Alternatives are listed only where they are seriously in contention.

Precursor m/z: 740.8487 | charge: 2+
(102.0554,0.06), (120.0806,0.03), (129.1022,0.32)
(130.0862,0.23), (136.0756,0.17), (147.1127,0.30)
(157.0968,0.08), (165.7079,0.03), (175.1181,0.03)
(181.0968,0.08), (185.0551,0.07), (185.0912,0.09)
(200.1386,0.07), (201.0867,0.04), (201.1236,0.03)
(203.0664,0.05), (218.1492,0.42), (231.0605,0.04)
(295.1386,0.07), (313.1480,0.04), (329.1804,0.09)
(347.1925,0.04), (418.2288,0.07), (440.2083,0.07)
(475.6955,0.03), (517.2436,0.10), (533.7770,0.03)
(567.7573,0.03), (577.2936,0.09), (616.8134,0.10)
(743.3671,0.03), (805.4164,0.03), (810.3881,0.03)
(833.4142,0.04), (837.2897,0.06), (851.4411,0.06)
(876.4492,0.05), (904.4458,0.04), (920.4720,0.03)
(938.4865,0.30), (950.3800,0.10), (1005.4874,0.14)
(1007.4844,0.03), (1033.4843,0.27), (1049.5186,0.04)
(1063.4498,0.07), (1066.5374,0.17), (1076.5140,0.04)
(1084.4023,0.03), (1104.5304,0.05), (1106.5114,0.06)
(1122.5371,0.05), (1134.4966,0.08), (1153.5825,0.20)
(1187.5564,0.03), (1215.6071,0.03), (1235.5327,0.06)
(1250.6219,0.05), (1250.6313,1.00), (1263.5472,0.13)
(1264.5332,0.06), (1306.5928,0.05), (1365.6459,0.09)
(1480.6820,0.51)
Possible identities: unknown

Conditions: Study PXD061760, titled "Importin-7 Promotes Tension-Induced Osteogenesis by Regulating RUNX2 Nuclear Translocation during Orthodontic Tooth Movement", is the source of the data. The origin of the sample is Rattus norvegicus. Recorded for this sample: material: bone marrow mesenchymal stem cells (lysate); pull-down: anti-IPO7 antibody; extract: immunoprecipitate. Enzymatic digestion was performed using trypsin. Acquisition instrument: Q Exactive. Note that fragments of known charge are reported as if singly charged.